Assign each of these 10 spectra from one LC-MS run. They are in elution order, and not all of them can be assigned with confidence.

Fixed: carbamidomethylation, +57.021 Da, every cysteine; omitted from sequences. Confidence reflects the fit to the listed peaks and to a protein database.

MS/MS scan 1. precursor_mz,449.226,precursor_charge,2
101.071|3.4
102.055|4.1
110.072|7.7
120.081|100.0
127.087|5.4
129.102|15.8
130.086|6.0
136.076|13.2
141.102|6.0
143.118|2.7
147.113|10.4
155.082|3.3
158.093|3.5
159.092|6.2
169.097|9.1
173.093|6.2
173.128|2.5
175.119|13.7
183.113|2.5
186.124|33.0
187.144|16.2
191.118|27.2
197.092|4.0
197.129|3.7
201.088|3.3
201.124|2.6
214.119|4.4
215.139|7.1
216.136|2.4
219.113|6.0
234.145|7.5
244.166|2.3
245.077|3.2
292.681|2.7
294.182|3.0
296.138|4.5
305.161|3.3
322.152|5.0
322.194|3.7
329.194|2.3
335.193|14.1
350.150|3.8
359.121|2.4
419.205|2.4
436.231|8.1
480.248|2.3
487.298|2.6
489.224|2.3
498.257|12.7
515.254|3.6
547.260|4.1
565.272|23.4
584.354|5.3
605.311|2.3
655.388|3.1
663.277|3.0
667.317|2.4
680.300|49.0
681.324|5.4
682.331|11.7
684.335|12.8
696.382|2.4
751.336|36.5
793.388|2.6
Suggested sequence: NVWYTSK
How sure: 99%
Alternatives: none in contention
Molecular formula: C42H60N10O12
Fragment assignments: y1-H2O at 129.102, y1-NH3 at 130.086, Imm-Y at 136.076, y1 at 147.113, Imm-W at 159.092, a2 at 186.124, b2-NH3 at 197.092, b2 at 214.119, y2-H2O at 216.136, y2 at 234.145, y3 at 335.193, y4-H2O at 480.248, y4 at 498.257, y5 at 684.335, b6 at 751.336

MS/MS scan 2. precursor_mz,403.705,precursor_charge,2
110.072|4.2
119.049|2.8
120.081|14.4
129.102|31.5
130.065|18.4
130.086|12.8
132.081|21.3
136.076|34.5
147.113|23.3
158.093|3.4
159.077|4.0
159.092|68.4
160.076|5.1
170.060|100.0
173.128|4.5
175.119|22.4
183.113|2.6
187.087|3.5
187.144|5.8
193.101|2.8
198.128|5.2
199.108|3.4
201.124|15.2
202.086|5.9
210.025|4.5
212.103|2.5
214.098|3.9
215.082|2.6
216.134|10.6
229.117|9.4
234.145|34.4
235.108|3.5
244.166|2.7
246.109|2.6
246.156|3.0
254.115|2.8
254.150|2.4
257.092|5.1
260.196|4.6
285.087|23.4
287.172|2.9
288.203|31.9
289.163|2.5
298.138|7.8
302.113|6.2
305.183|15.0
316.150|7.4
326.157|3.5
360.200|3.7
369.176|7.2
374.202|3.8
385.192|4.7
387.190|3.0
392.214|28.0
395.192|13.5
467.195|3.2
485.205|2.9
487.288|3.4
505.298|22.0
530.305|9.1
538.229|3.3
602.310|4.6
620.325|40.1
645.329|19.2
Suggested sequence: WDLSASK
How sure: 99%
Alternatives: none in contention
Molecular formula: C36H55N9O12
Fragment assignments: y1-H2O at 129.102, y1-NH3 at 130.086, y1 at 147.113, Imm-W at 159.092, y2-H2O at 216.134, y2 at 234.145, internal SAS at 246.109, y3-H2O at 287.172, internal DLS-H2O at 298.138, b2 at 302.113, y3 at 305.183, internal DLS at 316.150, y4-H2O at 374.202, internal DLSA at 387.190, y4 at 392.214, precursor-NH3²⁺ at 395.192, y5-H2O at 487.288, y5 at 505.298, y6-H2O at 602.310, y6 at 620.325

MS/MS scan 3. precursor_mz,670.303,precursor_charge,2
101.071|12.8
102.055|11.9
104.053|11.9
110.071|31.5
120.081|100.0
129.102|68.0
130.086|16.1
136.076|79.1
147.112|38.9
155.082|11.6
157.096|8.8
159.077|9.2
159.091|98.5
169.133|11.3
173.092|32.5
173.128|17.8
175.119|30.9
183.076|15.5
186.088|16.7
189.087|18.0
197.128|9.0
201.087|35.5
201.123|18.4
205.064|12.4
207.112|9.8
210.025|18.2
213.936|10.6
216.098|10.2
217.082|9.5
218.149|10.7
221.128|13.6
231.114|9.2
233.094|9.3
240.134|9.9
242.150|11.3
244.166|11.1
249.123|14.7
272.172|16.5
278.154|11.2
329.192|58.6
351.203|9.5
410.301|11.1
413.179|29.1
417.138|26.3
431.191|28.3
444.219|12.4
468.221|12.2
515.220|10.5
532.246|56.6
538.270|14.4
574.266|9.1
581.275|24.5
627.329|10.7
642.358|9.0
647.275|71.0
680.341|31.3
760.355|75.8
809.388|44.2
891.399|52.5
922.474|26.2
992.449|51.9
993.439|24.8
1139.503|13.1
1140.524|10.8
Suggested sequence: EAFTMIDQNRD
How sure: 99%
Alternatives: none in contention
Molecular formula: C55H86N16O21S
Fragment assignments: Imm-Q at 101.071, a1 at 102.055, Imm-M at 104.053, Imm-F at 120.081, a2 at 173.092, b2-H2O at 183.076, b2 at 201.087, b4-H2O at 431.191, y4-NH3 at 515.220, y4 at 532.246, y5 at 647.275, y6 at 760.355, y7 at 891.399, y8 at 992.449, y9 at 1139.503

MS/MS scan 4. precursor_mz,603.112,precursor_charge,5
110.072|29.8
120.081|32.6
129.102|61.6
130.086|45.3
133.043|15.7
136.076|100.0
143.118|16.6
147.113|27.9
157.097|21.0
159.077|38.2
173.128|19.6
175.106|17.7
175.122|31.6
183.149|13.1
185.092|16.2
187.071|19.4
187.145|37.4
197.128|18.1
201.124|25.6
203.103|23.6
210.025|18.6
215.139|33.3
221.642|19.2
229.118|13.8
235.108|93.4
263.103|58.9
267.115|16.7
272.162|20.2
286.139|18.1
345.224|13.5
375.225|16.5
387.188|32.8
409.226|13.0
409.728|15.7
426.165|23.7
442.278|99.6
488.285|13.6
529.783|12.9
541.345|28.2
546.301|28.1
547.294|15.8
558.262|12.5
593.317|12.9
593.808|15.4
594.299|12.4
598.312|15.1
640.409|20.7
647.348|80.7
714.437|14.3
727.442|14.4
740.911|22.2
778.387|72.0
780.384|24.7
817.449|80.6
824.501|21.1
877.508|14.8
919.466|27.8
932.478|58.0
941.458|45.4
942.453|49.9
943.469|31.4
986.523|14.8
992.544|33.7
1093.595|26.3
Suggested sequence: TTLEYRPVIDHTLDEKDCPSVVPAVR via the M+1 peak
How sure: 90%
Alternatives: none in contention
Molecular formula: C131H212N36O43S
Fragment assignments: Imm-H at 110.072, Imm-C(cam) at 133.043, Imm-Y at 136.076, a2 at 175.106, y1 at 175.122, b2-H2O at 185.092, b2 at 203.103, y4²⁺ at 221.642, y3 at 345.224, y4 at 442.278, y5 at 541.345, y6 at 640.409, y7 at 727.442, y8 at 824.501

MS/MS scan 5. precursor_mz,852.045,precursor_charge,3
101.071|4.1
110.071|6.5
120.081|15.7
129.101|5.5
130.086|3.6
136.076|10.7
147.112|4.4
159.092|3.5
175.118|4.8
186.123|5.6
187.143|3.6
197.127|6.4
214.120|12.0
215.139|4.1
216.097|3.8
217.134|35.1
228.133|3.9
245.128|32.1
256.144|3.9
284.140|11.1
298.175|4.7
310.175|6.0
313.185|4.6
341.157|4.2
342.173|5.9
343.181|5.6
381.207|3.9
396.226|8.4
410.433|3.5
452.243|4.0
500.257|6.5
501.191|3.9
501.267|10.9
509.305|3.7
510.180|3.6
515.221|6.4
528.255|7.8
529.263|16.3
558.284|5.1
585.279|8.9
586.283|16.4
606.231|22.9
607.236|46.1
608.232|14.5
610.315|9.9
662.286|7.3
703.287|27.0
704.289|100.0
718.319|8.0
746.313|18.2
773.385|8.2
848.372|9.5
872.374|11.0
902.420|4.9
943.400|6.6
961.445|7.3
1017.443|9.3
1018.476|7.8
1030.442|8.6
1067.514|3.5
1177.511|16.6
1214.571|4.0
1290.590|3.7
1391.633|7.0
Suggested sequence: YDVHFWIGSESSQDEYGTAAYK via the M+1 peak
How sure: 98%
Alternatives: none in contention
Molecular formula: C116H157N27O39
Fragment assignments: Imm-Q at 101.071, Imm-H at 110.071, Imm-F at 120.081, y1-H2O at 129.101, y1-NH3 at 130.086, Imm-Y at 136.076, y1 at 147.112, Imm-W at 159.092, y2 at 310.175, y3 at 381.207, y4 at 452.243, b4 at 515.221, y6 at 610.315, b5 at 662.286, y7 at 773.385, b6 at 848.372, y8 at 902.420, b7 at 961.445, y9 at 1017.443, b8 at 1018.476

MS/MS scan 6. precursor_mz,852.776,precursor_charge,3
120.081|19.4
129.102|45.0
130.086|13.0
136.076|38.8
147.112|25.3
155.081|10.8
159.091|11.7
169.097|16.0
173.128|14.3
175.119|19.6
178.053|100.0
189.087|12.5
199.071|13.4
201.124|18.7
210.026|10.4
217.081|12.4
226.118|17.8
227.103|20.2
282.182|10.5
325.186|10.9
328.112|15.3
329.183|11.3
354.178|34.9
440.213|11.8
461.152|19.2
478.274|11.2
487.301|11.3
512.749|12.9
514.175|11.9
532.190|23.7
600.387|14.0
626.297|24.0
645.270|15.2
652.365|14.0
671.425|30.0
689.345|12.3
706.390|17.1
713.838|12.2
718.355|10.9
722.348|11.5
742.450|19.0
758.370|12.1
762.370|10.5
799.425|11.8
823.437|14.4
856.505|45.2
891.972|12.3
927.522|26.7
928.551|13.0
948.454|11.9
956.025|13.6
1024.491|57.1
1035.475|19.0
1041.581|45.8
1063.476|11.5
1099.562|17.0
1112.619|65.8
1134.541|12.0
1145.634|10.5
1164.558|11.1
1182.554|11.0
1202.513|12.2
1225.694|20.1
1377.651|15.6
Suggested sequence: DTEDALKDAENKLANANAALQALR via the M+1 peak
How sure: 99%
Alternatives: none in contention
Molecular formula: C106H179N33O40
Fragment assignments: y1 at 175.119, a2 at 189.087, b2-H2O at 199.071, b2 at 217.081, b3-H2O at 328.112, b4 at 461.152, y4 at 487.301, b5-H2O at 514.175, b5 at 532.190, y5 at 600.387, b6 at 645.270, y6 at 671.425, b13-NH3²⁺ at 713.838, b13²⁺ at 722.348, y7 at 742.450, y8 at 856.505, y17²⁺ at 891.972, y9 at 927.522, y18²⁺ at 956.025, y10 at 1041.581, y11 at 1112.619, b22²⁺ at 1134.541, b11 at 1202.513, y12 at 1225.694

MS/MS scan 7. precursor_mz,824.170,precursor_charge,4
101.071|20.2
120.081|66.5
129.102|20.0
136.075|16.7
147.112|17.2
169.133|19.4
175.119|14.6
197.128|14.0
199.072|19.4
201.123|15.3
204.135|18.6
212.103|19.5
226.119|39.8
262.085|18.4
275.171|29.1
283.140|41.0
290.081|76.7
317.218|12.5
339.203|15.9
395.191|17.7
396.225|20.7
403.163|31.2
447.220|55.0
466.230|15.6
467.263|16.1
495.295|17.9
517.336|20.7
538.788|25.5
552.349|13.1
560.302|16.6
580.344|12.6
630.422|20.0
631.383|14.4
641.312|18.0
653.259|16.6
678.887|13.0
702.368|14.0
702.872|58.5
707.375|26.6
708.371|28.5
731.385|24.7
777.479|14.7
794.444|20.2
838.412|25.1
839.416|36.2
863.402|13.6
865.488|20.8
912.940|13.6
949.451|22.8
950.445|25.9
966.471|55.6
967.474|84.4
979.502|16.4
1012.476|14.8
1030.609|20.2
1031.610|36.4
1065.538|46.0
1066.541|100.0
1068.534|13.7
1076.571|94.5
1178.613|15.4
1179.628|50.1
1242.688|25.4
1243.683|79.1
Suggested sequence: ESPVAIETDKANEQHYEVPTEFFLTVLGK via the M+2 peak
How sure: 55%
Alternatives: none in contention
Fragment assignments: Imm-Q at 101.071, Imm-F at 120.081, y1-H2O at 129.102, Imm-Y at 136.075, y1 at 147.112, b2-H2O at 199.072, y2 at 204.135, y3 at 317.218, b4-H2O at 395.191, b5-H2O at 466.230, y5 at 517.336, y6 at 630.422, y7 at 777.479, b18-NH3²⁺ at 1012.476

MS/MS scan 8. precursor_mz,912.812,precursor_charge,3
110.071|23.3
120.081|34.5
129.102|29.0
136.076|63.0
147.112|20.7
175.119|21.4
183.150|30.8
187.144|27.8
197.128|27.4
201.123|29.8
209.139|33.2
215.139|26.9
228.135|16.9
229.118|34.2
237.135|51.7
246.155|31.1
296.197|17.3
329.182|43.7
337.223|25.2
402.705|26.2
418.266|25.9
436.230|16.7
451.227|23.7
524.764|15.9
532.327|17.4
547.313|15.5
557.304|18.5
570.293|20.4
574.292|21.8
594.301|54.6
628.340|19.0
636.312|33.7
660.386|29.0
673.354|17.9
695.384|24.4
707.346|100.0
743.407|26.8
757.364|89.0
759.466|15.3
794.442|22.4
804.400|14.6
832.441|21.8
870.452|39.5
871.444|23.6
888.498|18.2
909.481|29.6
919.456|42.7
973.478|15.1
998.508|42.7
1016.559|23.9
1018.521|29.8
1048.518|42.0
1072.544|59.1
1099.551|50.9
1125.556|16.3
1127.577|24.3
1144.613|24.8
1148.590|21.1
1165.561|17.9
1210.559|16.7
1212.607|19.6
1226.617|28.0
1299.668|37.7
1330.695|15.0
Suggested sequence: HVPVVYVDYPGPISLTQIYGTFNR via the M+1 peak
How sure: 99%
Alternatives: none in contention
Molecular formula: C129H191N31O35
Fragment assignments: Imm-H at 110.071, Imm-F at 120.081, Imm-Y at 136.076, y1 at 175.119, internal LT-CO at 187.144, internal VP at 197.128, internal IS at 201.123, a2 at 209.139, internal LT at 215.139, b2 at 237.135, internal VPV at 296.197, y3 at 436.230, b5 at 532.327, y5 at 594.301, internal PVVYVD at 673.354, b6 at 695.384, y6 at 757.364, y15²⁺ at 832.441, y7 at 870.452, b8 at 909.481, y8 at 998.508, b9 at 1072.544, y9 at 1099.551, b11 at 1226.617, y11 at 1299.668

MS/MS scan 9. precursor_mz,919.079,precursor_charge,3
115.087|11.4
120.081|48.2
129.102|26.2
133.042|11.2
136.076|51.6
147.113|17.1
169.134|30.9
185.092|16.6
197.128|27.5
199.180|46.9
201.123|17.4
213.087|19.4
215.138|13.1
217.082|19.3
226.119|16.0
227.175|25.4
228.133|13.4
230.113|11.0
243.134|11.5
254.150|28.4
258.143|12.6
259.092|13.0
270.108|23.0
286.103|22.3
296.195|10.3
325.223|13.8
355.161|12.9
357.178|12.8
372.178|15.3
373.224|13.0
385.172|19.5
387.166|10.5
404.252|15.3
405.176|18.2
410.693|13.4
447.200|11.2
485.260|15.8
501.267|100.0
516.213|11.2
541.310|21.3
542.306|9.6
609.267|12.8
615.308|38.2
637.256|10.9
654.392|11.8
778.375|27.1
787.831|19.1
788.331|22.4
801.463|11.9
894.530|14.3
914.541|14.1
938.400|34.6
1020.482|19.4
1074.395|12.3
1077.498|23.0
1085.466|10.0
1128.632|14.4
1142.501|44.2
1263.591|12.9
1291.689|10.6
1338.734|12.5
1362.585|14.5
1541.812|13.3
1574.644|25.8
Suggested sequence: SESVMFFGPVVPDGYGFCYNPQEK via the M+1 peak
How sure: 90%
Alternatives: none in contention
Molecular formula: C126H176N28O38S2
Fragment assignments: Imm-F at 120.081, y1-H2O at 129.102, Imm-C(cam) at 133.042, Imm-Y at 136.076, y1 at 147.113, internal PV-CO at 169.134, internal PD-CO at 185.092, internal PV at 197.128, internal PD at 213.087, b2 at 217.082, internal PQ at 226.119, internal GPV at 254.150, y2-H2O at 258.143, internal PDG at 270.108, b3-H2O at 286.103, internal PVV at 296.195, internal PQE at 355.161, b4-H2O at 385.172, y4 at 501.267, b5-H2O at 516.213, y5 at 615.308, internal PDGYGF at 637.256, y6 at 778.375, y13²⁺ at 787.831, y13²⁺ isotope at 788.331, y7 at 938.400, y8 at 1085.466, y9 at 1142.501, y11 at 1362.585, y13 at 1574.644

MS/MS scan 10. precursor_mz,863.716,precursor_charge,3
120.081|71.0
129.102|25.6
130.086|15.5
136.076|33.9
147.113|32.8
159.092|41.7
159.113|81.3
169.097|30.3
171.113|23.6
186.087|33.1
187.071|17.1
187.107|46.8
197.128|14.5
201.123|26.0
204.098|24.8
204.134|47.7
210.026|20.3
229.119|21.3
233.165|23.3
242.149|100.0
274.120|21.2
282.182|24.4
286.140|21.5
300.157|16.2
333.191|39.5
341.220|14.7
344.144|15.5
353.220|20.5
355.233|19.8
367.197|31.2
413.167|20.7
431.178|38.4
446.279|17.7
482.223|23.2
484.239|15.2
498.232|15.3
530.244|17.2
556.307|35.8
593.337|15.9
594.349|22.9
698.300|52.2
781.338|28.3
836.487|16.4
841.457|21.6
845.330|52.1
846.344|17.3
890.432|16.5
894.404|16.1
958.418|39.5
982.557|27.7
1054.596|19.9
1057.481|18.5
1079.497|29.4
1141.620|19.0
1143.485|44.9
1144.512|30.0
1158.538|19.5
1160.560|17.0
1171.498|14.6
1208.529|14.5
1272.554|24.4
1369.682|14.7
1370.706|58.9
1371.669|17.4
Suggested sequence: SVEDVESWLGDVEGQLM[+15.9949]SEDYGK via the M+1 peak
How sure: 99%
Alternatives: none in contention
Molecular formula: C110H166N26O44S
Fragment assignments: y1-H2O at 129.102, y1-NH3 at 130.086, Imm-Y at 136.076, y1 at 147.113, Imm-W at 159.092, a2 at 159.113, b2-H2O at 169.097, b2 at 187.107, y2 at 204.134, internal LGD at 286.140, internal VED at 344.144, y3 at 367.197, b4-H2O at 413.167, b4 at 431.178, y4 at 482.223, b5 at 530.244, y6 at 698.300, y7-CH4SO at 781.338, y7 at 845.330, y8 at 958.418, y19²⁺ at 1079.497, y10 at 1143.485, y11 at 1272.554

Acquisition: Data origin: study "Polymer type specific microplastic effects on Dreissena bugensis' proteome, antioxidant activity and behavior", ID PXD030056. The biological material was derived from Dreissena rostriformis bugensis. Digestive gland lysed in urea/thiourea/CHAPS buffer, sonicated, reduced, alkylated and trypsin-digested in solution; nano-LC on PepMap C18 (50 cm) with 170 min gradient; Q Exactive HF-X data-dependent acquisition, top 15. The sample: material: digestive gland. Proteolysis: trypsin. What were the spectra measured on? Q Exactive HF-X.